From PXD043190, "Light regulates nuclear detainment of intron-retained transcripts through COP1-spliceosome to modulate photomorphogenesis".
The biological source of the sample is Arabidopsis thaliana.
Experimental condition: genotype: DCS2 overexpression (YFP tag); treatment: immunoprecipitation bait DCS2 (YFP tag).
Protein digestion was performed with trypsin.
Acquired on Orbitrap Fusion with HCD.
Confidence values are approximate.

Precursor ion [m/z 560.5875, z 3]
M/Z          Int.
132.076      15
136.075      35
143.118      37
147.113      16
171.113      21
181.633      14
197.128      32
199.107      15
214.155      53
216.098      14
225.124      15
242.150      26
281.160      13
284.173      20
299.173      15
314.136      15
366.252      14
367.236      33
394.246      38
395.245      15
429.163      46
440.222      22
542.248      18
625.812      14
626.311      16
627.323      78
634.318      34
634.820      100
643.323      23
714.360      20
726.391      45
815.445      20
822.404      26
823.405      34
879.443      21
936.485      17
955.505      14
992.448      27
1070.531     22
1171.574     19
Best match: NQTNMVDYAMDIHK, 0.80; alternatively something unlisted, 0.20
What each peak is: 136.075 = imm(Y), 992.448 = y8, 643.323 = y5, 714.360 = y6, 284.173 = y2, 147.113 = y1